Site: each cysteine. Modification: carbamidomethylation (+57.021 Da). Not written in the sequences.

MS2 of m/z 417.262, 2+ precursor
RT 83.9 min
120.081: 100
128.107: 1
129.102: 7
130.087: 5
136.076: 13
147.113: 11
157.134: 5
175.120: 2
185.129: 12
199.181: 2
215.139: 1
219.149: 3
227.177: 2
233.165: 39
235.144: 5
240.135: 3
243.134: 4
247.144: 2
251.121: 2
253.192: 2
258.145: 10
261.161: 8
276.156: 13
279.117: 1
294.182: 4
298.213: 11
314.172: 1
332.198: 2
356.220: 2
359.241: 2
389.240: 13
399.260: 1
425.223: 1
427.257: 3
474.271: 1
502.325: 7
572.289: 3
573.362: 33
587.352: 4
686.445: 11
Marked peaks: 120.08 is imm. F; 233.17 is a2; 573.36 is y5; 389.24 is y3; 276.16 is y2; 185.13 is int. LA; 686.45 is y6; 147.11 is y1; 298.21 is int. LAL; 258.15 is y2-H2O; 261.16 is b2; 129.10 is y1-H2O; 502.33 is y4; 157.13 is int. LA-CO; 130.09 is y1-NH3; 243.13 is int. LE; 427.26 is int. ALLE; 332.20 is b3; 227.18 is int. LL; 356.22 is int. LLE; 199.18 is int. LL-CO; 215.14 is int. LE-CO
ID: FLALLEK
Certainty: secure, 99%
Close rivals: none
Modifications: none
Chemical formula: C41H68N8O10
Theoretical neutral mass: 832.5058 Da
Matched intensity: 85%
Bond coverage: 6 of 6
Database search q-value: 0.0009
Observed mass: 832.509 Da
Residues whose order the peaks leave open: none

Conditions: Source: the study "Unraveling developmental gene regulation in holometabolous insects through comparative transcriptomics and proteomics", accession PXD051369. Source organism: Bombyx mori. The sample: material: whole animal; time: pupa, day 3 post-pupation; stage: pupa. Protein cleavage by trypsin. Peptides were fragmented with HCD and the spectra were recorded on Orbitrap Exploris 480.